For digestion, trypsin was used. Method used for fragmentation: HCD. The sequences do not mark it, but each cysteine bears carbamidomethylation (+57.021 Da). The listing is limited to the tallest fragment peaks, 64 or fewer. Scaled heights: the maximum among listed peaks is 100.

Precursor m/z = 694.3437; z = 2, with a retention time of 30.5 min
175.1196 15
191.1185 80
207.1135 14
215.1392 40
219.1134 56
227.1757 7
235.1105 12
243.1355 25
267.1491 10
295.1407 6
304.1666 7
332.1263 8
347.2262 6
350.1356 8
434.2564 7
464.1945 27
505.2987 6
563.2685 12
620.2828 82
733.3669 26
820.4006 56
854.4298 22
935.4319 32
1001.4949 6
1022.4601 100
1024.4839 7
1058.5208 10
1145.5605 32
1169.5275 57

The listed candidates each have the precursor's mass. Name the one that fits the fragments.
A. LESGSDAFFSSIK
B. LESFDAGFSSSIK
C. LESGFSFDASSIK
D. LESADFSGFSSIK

The peptide is LESGFSFDASSIK (C). Matched b and y ions: 6 for A, 5 for B, 8 for C and 5 for D.

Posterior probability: 99%
Annotation: 215.14 is a2 | 243.14 is b2 | 347.23 is y3 | 434.26 is y4 | 505.30 is y5 | 854.43 is y8 | 1001.49 is y9 | 1058.52 is y10 | 1145.56 is y11
Apparently also in the isolation window: AFFSDSLGVCER, charge 2, m/z 694.32; its peaks: 175.12 is y1 | 219.11 is b2 | 464.19 is y3 | 620.28 is y5 | 733.37 is y6 | 820.40 is y7 | 935.43 is y8 | 1022.46 is y9 | 1169.53 is y10